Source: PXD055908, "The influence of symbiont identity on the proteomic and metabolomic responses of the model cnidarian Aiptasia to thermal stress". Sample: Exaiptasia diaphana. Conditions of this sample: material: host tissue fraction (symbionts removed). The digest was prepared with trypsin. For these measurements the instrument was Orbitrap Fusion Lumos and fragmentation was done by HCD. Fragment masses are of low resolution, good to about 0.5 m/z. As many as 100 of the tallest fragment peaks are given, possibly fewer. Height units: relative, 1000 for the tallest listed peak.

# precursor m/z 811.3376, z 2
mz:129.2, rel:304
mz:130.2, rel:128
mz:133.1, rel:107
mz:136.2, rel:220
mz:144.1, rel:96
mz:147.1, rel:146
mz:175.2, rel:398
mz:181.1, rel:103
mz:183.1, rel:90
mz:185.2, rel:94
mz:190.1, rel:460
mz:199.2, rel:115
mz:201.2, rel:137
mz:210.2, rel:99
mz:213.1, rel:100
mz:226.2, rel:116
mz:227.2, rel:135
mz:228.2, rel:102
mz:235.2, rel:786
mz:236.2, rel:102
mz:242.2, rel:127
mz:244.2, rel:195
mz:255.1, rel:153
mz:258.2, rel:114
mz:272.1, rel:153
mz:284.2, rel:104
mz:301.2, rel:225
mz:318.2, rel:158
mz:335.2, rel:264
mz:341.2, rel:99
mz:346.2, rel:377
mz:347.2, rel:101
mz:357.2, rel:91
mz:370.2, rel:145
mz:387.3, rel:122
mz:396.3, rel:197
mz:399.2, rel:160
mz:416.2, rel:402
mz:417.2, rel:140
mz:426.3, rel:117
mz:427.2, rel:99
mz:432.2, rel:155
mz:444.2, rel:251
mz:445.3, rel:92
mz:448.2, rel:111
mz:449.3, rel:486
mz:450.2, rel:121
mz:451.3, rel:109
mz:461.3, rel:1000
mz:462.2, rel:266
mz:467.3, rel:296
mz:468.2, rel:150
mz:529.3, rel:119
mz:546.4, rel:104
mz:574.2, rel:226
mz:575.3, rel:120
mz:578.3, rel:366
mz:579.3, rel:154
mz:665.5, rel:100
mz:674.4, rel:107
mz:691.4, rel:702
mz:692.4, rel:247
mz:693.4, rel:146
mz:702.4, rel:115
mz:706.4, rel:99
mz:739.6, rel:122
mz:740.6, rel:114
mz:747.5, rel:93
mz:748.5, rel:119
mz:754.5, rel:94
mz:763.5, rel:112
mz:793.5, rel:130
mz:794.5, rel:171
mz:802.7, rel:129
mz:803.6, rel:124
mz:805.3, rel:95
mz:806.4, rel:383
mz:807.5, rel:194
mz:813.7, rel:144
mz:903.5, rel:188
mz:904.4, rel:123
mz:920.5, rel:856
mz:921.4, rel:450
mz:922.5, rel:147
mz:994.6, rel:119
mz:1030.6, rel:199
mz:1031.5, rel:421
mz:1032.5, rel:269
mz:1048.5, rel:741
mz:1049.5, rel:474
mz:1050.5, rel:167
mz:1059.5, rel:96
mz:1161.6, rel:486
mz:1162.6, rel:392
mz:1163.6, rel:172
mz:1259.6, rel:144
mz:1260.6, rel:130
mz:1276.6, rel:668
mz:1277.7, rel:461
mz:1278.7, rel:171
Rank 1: (cam)-C(cam)QDLQNDLENC(cam)R
ID confidence: favoured
Peak assignments:
175.2  y1
335.2  y2
449.3  y3
578.3  y4
691.4  y5
806.4  y6
920.5  y7
1048.5  y8
1161.6  y9
1276.6  y10
346.2  b2
461.3  b3
574.2  b4
702.4  b5
432.2  y3-NH3
444.2  b3-NH3
190.1  a1
546.4  a4
318.2  a2 or y2-NH3
674.4  a5 or y5-NH3
903.5  y7-NH3 or a7
1259.6  y10-NH3 or a10
802.7  parent-H2O^2
445.3  b3-NH3 iso1
450.2  y3 iso1
462.2  b3 iso1
579.3  y4 iso1
692.4  y5 iso1
807.5  y6 iso1
921.4  y7 iso1
1049.5  y8 iso1
1162.6  y9 iso1
1277.7  y10 iso1